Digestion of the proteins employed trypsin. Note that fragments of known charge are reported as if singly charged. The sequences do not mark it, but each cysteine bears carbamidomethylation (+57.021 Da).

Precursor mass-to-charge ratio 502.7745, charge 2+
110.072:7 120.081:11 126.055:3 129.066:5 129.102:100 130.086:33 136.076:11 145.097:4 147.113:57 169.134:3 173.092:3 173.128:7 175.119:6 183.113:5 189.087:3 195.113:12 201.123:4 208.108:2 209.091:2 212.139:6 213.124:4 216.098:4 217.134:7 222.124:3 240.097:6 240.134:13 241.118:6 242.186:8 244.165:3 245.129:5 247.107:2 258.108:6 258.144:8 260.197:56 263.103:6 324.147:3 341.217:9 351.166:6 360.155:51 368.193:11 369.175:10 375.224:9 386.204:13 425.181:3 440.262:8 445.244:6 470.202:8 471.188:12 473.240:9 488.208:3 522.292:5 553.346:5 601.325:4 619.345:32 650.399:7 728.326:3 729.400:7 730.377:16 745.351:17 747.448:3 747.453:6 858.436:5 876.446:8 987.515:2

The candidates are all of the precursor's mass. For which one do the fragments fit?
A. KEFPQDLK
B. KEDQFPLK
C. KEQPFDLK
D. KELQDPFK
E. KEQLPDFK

Final answer: C, KEQPFDLK. Totals of matched b and y ions: 7 for A, 6 for B, 10 for C, 4 for D and 6 for E.

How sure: confident, 99%
Fragment annotation:
imm. F	120.081
y1-H2O	129.102
y1-NH3	130.086
y1	147.113
internal-PF-CO	217.134
internal-EQ-H2O	240.097
b2-H2O	240.134
b2-NH3	241.118
y2-H2O	242.186
internal-PF	245.129
internal-EQ	258.108
b2	258.144
y2	260.197
internal-FD	263.103
internal-PFD	360.155
b3-H2O	368.193
b3-NH3	369.175
y3	375.224
b3	386.204
internal-PFDL	473.240
y4	522.292
y5	619.345
b6-NH3	728.326
y6-H2O	729.400
y6-NH3	730.377
b6	745.351
b7	858.436
y7	876.446